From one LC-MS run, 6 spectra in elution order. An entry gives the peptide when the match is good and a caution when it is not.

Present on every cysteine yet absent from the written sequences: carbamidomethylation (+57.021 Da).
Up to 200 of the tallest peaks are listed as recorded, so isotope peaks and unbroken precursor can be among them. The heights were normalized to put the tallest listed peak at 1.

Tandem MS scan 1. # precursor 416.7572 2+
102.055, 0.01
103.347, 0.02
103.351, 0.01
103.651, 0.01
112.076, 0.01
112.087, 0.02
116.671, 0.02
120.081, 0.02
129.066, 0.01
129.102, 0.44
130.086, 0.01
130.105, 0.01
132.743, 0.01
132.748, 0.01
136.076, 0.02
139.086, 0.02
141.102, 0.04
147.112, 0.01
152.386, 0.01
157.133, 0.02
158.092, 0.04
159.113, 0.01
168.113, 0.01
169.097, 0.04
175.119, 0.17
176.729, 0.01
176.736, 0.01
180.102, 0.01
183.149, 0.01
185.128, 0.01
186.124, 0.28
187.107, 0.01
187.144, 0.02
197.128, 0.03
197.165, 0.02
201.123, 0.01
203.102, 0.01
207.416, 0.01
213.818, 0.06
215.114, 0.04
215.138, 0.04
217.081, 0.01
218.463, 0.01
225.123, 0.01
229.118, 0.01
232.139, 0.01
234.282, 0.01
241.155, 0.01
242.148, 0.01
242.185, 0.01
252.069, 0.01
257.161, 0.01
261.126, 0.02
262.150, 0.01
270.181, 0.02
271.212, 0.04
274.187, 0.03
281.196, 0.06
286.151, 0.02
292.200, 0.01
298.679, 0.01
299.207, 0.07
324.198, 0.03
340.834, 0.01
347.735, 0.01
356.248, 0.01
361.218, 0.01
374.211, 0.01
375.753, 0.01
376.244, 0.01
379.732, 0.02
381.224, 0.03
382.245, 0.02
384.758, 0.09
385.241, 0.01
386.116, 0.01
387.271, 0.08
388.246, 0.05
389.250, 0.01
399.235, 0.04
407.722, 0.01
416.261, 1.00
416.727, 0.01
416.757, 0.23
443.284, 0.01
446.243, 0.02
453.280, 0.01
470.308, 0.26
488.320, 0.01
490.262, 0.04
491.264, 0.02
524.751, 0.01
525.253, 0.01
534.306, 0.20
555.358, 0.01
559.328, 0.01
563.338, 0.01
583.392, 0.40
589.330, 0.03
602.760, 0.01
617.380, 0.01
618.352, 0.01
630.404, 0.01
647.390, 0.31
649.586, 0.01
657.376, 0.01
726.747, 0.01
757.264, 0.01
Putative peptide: GKIM[+15.9949]IVR
Probability: 99%
PTMs: oxidation on M4
Formula: C36H69N11O9S
Error: -0.2 ppm
Intensity explained: 50%
Precursor neutral mass: 831.500 Da
Fragment annotation:
mz,ion
112.087,Imm-R-NH3
158.092,y1-NH3
168.113,b2-H2O
169.097,b2-NH3
175.119,y1
186.124,b2
215.114,b4-NH3^2
257.161,y2-NH3
271.212,a3
274.187,y2
281.196,b3-H2O
292.200,y5-CH4SO^2
299.207,b3
324.198,y5^2
356.248,y6-CH4SO^2
374.211,int(IM[+15.9949]I)
379.732,y6-NH3^2
382.245,b4-CH4SO
384.758,p-CH4SO^2
387.271,y3
388.246,y6^2
416.757,p^2
446.243,b4
470.308,y4-CH4SO
534.306,y4
559.328,b5
583.392,y5-CH4SO
647.390,y5

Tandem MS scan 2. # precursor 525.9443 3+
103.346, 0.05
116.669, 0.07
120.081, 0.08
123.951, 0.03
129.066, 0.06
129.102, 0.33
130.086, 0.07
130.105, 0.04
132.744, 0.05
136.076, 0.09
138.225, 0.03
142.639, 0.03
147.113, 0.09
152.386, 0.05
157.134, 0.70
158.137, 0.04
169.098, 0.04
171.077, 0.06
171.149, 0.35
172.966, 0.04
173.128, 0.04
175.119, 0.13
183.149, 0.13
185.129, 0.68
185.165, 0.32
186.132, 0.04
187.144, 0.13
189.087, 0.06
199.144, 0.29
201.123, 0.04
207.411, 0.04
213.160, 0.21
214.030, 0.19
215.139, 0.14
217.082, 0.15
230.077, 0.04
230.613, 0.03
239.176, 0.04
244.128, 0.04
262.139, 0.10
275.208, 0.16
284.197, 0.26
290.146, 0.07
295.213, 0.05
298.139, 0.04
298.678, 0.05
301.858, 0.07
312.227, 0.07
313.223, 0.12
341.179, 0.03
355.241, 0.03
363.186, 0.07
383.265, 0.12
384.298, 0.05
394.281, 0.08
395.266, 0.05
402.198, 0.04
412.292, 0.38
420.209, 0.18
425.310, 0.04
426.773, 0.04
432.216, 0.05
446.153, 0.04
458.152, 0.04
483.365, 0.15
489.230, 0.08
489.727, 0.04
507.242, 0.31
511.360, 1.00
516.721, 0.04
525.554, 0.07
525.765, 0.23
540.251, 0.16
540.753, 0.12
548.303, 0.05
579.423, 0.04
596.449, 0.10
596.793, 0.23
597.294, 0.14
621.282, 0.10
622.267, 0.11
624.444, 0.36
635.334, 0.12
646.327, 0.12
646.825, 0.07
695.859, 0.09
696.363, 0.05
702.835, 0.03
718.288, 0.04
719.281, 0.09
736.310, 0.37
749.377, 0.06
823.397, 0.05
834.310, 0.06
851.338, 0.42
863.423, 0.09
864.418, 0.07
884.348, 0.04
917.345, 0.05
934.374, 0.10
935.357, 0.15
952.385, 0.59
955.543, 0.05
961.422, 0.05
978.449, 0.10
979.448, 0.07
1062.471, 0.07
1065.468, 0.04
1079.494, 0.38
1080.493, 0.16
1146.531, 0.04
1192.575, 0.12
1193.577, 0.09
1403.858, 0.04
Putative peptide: KALVVITDN[+0.9840]NSGTDK
Probability: 75%
Alternatives: KALVVITDNN[+0.9840]SGTDK (confidence 25%)
Precursor neutral mass: 1574.811 Da
Fragment annotation (best match):
mz,ion
129.102,y1-H2O
130.086,y1-NH3
130.105,y1-H2O M+1
147.113,y1
244.128,y2-H2O
262.139,y2
284.197,int(ALV)
295.213,b3-H2O
312.227,int(LVV)
313.223,b3
363.186,y3
383.265,int(ALVV)
384.298,a4
394.281,b4-H2O
395.266,b4-NH3
402.198,y4-H2O
412.292,b4
420.209,y4
425.310,int(LVVI)
446.153,int(TDN[+0.9840]N)
483.365,a5
489.230,y5-H2O
507.242,y5
511.360,b5
596.449,a6
621.282,y6
624.444,b6
719.281,y7-NH3
736.310,y7
834.310,y8-NH3
851.338,y8
934.374,y9-H2O
935.357,y9-NH3
952.385,y9
955.543,b9
1065.468,y10
1146.531,y11-H2O

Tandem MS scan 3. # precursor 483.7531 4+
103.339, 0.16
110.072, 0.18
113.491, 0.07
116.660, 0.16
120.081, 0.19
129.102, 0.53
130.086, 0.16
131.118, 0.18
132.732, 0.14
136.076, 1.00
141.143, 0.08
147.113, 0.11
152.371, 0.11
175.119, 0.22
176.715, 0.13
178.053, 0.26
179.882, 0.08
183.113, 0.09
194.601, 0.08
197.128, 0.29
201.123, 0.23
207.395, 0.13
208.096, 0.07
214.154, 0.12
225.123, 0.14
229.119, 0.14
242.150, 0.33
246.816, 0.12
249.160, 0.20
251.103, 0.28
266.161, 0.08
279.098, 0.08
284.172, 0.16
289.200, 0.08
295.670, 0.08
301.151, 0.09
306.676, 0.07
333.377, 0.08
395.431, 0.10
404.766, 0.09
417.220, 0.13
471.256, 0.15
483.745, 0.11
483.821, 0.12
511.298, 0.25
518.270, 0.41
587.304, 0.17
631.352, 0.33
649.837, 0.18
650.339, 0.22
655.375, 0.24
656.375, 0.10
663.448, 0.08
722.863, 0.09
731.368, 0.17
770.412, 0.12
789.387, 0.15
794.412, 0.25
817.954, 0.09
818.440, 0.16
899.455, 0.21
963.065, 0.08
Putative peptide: LQIDYDGKVEGTTGGIHK selected as M+1
Probability: 99%
PTMs: none
Formula: C84H135N23O29
Intensity explained: 39%
Precursor neutral mass: 1930.983 Da (M+1 peak)
Fragment annotation:
mz,ion
110.072,Imm-H
129.102,y1-H2O
130.086,y1-NH3
136.076,Imm-Y
147.113,y1
214.154,a2
225.123,b2-NH3
242.150,b2
266.161,y2-H2O
284.172,y2
301.151,int(DGK)
306.676,y6^2
511.298,y5
649.837,y13^2
650.339,y13^2 M+1
722.863,y14-NH3^2
731.368,y14^2
770.412,y8
899.455,y9

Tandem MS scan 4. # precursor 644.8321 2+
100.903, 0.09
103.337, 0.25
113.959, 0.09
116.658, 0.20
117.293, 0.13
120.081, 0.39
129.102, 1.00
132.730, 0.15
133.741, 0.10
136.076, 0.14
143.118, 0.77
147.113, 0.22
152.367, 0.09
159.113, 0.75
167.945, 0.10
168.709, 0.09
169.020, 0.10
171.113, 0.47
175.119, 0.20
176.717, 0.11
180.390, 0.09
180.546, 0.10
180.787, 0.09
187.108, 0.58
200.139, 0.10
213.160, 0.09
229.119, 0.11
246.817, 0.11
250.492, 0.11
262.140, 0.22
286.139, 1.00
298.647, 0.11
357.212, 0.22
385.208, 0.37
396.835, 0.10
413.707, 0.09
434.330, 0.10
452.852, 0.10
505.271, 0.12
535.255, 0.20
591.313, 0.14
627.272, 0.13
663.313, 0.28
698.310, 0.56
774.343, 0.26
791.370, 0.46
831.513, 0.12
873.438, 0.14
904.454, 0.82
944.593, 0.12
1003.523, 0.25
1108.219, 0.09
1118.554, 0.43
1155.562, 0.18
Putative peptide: GIDVIQQCIN[+0.9840]K
Probability: 99%
PTMs: deamidation on N10
Formula: C54H93N15O19S
Error: +0.3 ppm
Intensity explained: 53%
Precursor neutral mass: 1287.650 Da
Fragment annotation:
mz,ion
129.102,y1-H2O
143.118,a2
147.113,y1
171.113,b2
213.160,int(VI)
229.119,int(ID)
262.140,y2
286.139,b3
357.212,y3-H2O
385.208,b4
535.255,y4
663.313,y5
774.343,y6-NH3
791.370,y6
904.454,y7
1003.523,y8
1118.554,y9

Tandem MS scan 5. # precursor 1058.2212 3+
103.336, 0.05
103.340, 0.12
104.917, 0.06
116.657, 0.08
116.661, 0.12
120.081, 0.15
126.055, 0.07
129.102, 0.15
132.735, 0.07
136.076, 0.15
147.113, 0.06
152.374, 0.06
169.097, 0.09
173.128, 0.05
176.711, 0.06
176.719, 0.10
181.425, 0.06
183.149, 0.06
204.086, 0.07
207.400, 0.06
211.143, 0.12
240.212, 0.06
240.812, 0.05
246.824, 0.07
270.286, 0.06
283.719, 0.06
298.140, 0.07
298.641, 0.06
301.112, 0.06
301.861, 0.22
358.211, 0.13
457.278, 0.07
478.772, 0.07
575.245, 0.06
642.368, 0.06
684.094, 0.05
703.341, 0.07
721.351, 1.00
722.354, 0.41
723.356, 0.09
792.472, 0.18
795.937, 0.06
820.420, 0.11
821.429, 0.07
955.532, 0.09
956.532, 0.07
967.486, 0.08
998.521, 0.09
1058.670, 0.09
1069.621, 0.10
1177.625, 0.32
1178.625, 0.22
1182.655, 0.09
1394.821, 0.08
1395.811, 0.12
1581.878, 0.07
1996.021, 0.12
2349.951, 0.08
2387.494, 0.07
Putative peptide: SAPRPALVYINVLDANDNAPIFVPAEYNK selected as M+1
Probability: 75%
Alternatives: SAPRPALVYINVLDAN[+0.9840]DNAPIFVPAEYNK (confidence 5%)
Precursor neutral mass: 3171.642 Da (M+1 peak)
Fragment annotation (best match):
mz,ion
120.081,Imm-F
129.102,y1-H2O
136.076,Imm-Y
147.113,y1
169.097,int(AP)
183.149,int(PI-CO)
211.143,int(PI)
298.140,int(PAE)
301.112,int(DAN)
358.211,int(PIF)
457.278,int(PIFV)
575.245,int(PAEYN)
703.341,y6-H2O
721.351,y6
722.354,y6 M+1
723.356,y6 M+2
792.472,b8
820.420,y7
821.429,y7 M+1
955.532,b9
956.532,b9 M+1
967.486,y8
1177.625,y10
1178.625,y10 M+1
1182.655,b11
1394.821,b13

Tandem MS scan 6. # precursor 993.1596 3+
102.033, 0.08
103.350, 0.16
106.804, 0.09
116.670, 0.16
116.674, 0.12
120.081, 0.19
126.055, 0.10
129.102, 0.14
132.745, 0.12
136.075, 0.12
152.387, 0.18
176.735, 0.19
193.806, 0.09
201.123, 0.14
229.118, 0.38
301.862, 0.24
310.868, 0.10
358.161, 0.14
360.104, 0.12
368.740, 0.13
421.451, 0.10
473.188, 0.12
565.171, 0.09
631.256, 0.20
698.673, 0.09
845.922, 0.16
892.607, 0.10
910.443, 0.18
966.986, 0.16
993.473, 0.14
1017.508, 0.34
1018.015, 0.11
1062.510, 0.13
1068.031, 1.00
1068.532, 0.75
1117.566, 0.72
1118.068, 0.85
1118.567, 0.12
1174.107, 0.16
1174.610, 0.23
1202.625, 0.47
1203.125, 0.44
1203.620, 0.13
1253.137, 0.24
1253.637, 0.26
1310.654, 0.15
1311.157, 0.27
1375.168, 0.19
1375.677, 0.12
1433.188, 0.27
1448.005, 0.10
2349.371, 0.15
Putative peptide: IDQ[+0.9840]DTGLVTTLETLEREGPENEFTIR
Probability: 90%
PTMs: deamidation on Q3
Formula: C127H205N33O49
Error: +0.2 ppm
Intensity explained: 73%
Precursor neutral mass: 2976.457 Da
Fragment annotation:
mz,ion
120.081,Imm-F
201.123,a2
229.118,b2
358.161,b3
360.104,int(DQ[+0.9840]D)
473.188,b4
631.256,b6
845.922,y14^2
910.443,y15^2
966.986,y16^2
1017.508,y17^2
1018.015,y17^2 M+1
1062.510,y9
1068.031,y18^2
1068.532,y18^2 M+1
1117.566,y19^2
1118.068,y19^2 M+1
1118.567,y19^2 M+2
1174.107,y20^2
1174.610,y20^2 M+1
1202.625,y21^2
1203.125,y21^2 M+1
1203.620,y21^2 M+2
1253.137,y22^2
1253.637,y22^2 M+1
1310.654,y23^2
1311.157,y23^2 M+1
1375.168,y24^2
1375.677,y24^2 M+1

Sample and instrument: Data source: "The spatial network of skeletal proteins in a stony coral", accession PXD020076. organism=Stylophora pistillata. The study maps spatial protein–protein interactions among the organic matrix proteins embedded in the skeleton of the stony coral Stylophora pistillata. Cleaned, powdered skeleton was chemically cross-linked with BS3, then decalcified in EDTA, giving EDTA-soluble and EDTA-insoluble protein fractions. Cross-linked peptides were identified by tandem mass spectrometry to build interaction networks. Bleached skeletal powder cross-linked with BS3 (5 or 10 mM), decalcified in 0.5 M EDTA into soluble and insoluble fractions, SDS-PAGE stacked, in-gel trypsin digestion; C18 reversed-phase LC-MS/MS on Q Exactive HF, cross-link search. Sample conditions: material: skeleton (cleaned skeletal powder); treatment: BS3 cross-linking; extract: EDTA-soluble skeletal organic matrix. Protein cleavage by trypsin. Run on Q Exactive HF.